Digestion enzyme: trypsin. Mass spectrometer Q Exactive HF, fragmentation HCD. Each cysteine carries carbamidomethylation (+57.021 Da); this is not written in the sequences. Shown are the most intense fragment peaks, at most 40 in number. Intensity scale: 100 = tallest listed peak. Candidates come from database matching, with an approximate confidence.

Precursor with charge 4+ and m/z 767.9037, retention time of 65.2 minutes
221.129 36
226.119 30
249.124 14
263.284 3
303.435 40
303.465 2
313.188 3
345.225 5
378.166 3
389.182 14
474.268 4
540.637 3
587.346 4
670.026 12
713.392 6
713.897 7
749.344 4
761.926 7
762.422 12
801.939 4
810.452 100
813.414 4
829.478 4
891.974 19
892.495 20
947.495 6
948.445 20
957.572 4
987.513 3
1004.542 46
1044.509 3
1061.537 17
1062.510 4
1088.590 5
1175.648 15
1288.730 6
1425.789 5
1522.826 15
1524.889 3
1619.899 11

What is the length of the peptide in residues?
It contains 26 residues.

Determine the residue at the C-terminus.
R (arginine).

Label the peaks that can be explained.
810.452: y14²⁺; 1004.542: y17²⁺; 221.129: a2; 226.119: internal PQ; 948.445: b8; 891.974: y15²⁺; 1061.537: b9; 1175.648: y10; 389.182: internal PQY; 249.124: b2; 762.422: y13²⁺+i; 670.026: y17³⁺; 1619.899: y14; 761.926: y13²⁺; 713.897: y12²⁺+i; 1288.730: y11; 713.392: y12²⁺; 345.225: y3; 1425.789: y12; 474.268: y4; 829.478: y7; 749.344: b6; 957.572: y8; 801.939: y14-NH3²⁺; 587.346: y5; 540.637: y14³⁺; 1044.509: b9-NH3; 313.188: internal QAL; 378.166: b3

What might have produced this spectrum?
TFENEKQALPQYPPHLSMKELLEGLR, 99%

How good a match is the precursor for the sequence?
Error in ppm: +1.8 (calculated m/z 767.9023).

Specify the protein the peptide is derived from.
Exosome complex exonuclease RRP44 (Dvir\GJ23805, B4LXN5), residues 221 to 246.

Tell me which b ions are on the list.
b2, b3, b6, b8 and b9.

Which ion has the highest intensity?
m/z 810.452 represents y14²⁺, namely the last 14 residues (PPHLSMKELLEGLR), charge 2+.